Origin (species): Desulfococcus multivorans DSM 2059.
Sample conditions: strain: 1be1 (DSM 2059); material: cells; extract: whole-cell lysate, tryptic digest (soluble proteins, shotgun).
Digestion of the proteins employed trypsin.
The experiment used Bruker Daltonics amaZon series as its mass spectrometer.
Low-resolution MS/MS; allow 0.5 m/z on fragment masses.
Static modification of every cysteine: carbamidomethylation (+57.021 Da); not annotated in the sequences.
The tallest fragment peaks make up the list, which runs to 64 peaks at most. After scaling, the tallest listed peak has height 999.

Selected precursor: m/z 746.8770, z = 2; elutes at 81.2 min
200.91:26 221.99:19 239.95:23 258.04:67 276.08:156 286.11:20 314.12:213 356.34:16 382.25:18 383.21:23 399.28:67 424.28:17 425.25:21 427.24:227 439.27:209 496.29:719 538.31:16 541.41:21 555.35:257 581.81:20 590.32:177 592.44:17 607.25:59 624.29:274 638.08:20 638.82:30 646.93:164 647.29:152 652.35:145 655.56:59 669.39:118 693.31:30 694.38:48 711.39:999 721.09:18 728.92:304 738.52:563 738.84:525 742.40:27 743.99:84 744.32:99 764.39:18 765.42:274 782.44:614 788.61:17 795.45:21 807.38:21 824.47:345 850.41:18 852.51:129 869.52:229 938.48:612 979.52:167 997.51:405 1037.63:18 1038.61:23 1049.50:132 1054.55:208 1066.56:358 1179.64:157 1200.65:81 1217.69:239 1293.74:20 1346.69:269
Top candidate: AEIIQNLSQGYEK
Confidence in the match: very strong
Precursor error: -11.7 ppm
Bond coverage: 11 of 12
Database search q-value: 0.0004
Protein: Trigger factor (tig, S7UND9)
Residues: 270-282
Protein's organism: Desulfococcus multivorans
Neutral mass: 1491.739 Da
Residues whose order the peaks leave open: A1-E2
Annotation:
276.08  y2
439.27  y3
496.29  y4
624.29  y5
711.39  y6
824.47  y7
938.48  y8
1066.56  y9
1179.64  y10
590.32  y10^2
646.93  y11^2
314.12  b3
427.24  b4
555.35  b5
669.39  b6
782.44  b7
869.52  b8
997.51  b9
1054.55  b10
1217.69  b11
1346.69  b12
258.04  y2-18
607.25  y5-17
693.31  y6-18
694.38  y6-17
807.38  y7-17
1049.50  y9-17
538.31  b5-17
652.35  b6-17
765.42  b7-17
852.51  b8-17
979.52  b9-18
1200.65  b11-17
286.11  a3
399.28  a4
738.84  prec-17^2